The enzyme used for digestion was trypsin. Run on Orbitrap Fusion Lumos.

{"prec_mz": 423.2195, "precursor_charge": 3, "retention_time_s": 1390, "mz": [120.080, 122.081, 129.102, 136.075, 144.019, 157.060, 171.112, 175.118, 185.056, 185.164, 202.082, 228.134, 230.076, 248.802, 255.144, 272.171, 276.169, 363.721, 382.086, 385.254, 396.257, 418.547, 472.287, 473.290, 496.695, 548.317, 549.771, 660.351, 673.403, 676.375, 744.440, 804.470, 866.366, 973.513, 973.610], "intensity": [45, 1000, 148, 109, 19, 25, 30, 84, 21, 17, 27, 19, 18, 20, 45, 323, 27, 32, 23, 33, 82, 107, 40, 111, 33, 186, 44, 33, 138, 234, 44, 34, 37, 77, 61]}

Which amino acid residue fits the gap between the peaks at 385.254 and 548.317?
The match is tyrosine (Y): gap 163.063, residue mass 163.063.

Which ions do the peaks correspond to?
272.17 y2; 676.38 y5; 548.32 y4; 136.08 Imm-Y; 175.12 y1; 255.14 y2-17; 120.08 Imm-F; 866.37 b7-17; 804.47 y6; 385.25 y3; 202.08 b2; 185.06 b2-17

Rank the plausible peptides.
SNDFKQYIPR [99%]